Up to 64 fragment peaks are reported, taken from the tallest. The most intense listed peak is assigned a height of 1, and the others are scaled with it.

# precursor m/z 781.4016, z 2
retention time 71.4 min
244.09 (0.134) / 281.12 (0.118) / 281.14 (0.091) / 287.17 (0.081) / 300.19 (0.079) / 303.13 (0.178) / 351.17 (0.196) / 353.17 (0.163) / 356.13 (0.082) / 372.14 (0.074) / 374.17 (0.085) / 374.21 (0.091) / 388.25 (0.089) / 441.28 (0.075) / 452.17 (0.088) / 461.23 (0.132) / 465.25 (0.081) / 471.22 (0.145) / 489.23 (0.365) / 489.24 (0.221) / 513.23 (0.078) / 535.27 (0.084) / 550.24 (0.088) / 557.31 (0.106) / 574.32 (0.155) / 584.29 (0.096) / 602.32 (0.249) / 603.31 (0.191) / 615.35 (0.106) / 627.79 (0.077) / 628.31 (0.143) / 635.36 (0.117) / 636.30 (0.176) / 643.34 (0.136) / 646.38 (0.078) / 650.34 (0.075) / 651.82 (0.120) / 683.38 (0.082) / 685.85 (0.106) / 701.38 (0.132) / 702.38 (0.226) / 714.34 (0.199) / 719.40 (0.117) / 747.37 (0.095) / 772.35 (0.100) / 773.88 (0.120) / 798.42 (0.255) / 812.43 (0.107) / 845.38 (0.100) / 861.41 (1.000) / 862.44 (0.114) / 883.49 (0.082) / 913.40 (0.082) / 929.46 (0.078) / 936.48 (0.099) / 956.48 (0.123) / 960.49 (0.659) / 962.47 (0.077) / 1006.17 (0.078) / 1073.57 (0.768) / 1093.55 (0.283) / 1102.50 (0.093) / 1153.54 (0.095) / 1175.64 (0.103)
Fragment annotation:
351.17	y3
714.34	y6
861.41	y7
960.49	y8
1073.57	y9
489.23	b5
602.32	b6
701.38	b7
287.17	y3-CH4SO
685.85	y12-NH3++
244.09	b3-H2O
471.22	b5-H2O
584.29	b6-H2O
683.38	b7-H2O
461.23	a5
574.32	a6
303.13	int SSQ
Best match: SSSQVLVFSYIGM[+15.9949]K
Estimated probability: 90%
Other candidates: -
Modified residues: oxidation on M13
Molecular formula: C70H112N16O22S
Error: +1.8 ppm
Share of listed intensity explained: 47%
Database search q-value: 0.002
Precursor neutral mass: 1560.789 Da
Peptide ends: one end was not made by the enzyme
Stretches of unproven order: S1-V5, S9-I11, G12-K14

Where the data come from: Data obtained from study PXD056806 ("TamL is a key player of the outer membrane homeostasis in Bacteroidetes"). The sample was sourced from Flavobacterium johnsoniae. Conditions of this sample: medium: CYE medium. Proteolysis was carried out with trypsin. The instrument was timsTOF Pro.